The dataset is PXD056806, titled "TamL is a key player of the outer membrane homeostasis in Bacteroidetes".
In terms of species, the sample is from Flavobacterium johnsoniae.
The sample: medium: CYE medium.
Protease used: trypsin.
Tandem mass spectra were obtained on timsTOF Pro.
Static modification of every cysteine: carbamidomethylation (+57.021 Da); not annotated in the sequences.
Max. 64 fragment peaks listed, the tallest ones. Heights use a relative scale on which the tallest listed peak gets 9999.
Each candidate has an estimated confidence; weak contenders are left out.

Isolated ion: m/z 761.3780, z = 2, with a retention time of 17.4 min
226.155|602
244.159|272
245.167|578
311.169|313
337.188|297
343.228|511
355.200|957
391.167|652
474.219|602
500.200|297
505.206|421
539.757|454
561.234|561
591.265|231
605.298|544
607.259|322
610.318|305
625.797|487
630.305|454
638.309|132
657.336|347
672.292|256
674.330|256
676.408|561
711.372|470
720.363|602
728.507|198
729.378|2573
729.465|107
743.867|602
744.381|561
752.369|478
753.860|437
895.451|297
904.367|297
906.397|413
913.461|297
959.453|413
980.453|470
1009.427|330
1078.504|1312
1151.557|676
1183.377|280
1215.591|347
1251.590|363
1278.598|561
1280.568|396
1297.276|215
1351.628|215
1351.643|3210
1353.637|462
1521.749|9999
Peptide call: GITTATEDKM(+15.99)DVPK, probability 99%
Molecular formula: C63H108N16O25S | Monoisotopic mass: 1520.7392 Da | Share of listed intensity explained: 63% | Bond coverage: 7 of 13 | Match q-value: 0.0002 | Source protein: Acetyl-coenzyme A carboxylase carboxyl transferase subunit beta (accD, A5FJY2) | Order not shown by the fragments: G1-I2, T4-A5, T6-E7, D8-K9, M10-D11, P13-K14
Explained peaks:
226.155|602 = y2-H2O
244.159|272 = ?
245.167|578 = ?
311.169|313 = ?
337.188|297 = ?
343.228|511 = y3
355.200|957 = b4-H2O
391.167|652 = ?
474.219|602 = internal TEDK
500.200|297 = ?
505.206|421 = ?
539.757|454 = y9^2+
561.234|561 = ?
591.265|231 = ?
605.298|544 = y5
607.259|322 = ?
610.318|305 = ?
625.797|487 = y11^2+
630.305|454 = ?
638.309|132 = ?
657.336|347 = ?
672.292|256 = ?
674.330|256 = b7
676.408|561 = ?
711.372|470 = ?
720.363|602 = ?
728.507|198 = ?
729.378|2573 = precursor-CH4SO^2+
729.465|107 = ?
743.867|602 = ?
744.381|561 = ?
752.369|478 = precursor-H2O^2+
753.860|437 = ?
895.451|297 = ?
904.367|297 = ?
906.397|413 = ?
913.461|297 = y8-CH4SO
959.453|413 = y8-H2O
980.453|470 = ?
1009.427|330 = ?
1078.504|1312 = y9
1151.557|676 = ?
1183.377|280 = ?
1215.591|347 = ?
1251.590|363 = ?
1278.598|561 = b12
1280.568|396 = ?
1297.276|215 = ?
1351.628|215 = ?
1351.643|3210 = y12
1353.637|462 = ?
1521.749|9999 = precursor